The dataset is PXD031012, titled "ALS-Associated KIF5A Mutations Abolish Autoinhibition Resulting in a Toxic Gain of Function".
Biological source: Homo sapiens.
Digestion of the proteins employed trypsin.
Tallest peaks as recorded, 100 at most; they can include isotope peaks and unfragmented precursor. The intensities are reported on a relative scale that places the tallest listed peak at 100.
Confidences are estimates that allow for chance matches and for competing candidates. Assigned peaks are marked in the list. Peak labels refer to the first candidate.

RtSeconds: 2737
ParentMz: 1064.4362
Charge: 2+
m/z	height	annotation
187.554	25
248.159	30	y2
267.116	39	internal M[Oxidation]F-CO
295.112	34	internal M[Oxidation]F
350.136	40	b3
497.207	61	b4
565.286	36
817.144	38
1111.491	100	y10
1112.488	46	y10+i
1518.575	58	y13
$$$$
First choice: TTM[Oxidation]FIC[Carbamidomethyl]C[Carbamidomethyl]SPSSYNDAETK (0.90)
Modified residues: oxidation on M3, carbamidomethylation on C6 and carbamidomethylation on C7
Precursor mass error: -0.8 ppm
Bonds covered: 5 of 17
From protein: Kinesin heavy chain isoform 5A (KIF5A, Q12840)
Residues: 298-315
Taxon: Homo sapiens
Measured neutral mass: 2126.858 Da
Residues whose order the peaks leave open: T1-M3, C6-S8, P9-E16, T17-K18